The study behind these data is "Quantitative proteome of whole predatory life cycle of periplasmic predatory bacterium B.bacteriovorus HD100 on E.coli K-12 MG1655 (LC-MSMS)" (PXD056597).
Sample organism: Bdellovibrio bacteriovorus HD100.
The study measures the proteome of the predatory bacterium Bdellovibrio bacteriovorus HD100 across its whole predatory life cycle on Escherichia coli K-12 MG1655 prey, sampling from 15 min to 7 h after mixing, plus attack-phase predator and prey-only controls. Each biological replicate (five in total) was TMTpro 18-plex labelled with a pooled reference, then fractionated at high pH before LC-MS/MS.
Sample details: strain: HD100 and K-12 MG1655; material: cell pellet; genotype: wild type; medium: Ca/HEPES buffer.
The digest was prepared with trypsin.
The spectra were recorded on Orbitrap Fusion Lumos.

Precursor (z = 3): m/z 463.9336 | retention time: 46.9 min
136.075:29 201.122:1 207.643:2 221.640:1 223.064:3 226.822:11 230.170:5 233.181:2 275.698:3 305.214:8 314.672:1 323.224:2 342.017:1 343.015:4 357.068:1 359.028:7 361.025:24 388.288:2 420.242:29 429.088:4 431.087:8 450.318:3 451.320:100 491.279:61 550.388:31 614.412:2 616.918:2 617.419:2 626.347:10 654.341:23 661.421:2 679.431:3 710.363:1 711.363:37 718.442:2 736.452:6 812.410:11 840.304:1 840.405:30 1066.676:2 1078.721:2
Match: [+304.2071]-DAYGEVK[+304.2071] 0.99
Mods: a TMTpro tag on the N-terminus and a TMTpro tag on K7 | Mass error: -0.5 ppm | Explained intensity: 80% | Cleavages seen: 6 of 6 | Residues the ladder does not order: none
Annotated peaks: 136.075 [Y immonium] | 275.698 [y2 2+] | 305.214 [whole tag] | 420.242 [b1] | 451.320 [y1] | 491.279 [b2] | 550.388 [y2] | 626.347 [a3] | 654.341 [b3] | 661.421 [y3-H2O] | 679.431 [y3] | 711.363 [b4] | 718.442 [y4-H2O] | 736.452 [y4] | 812.410 [a5] | 840.405 [b5]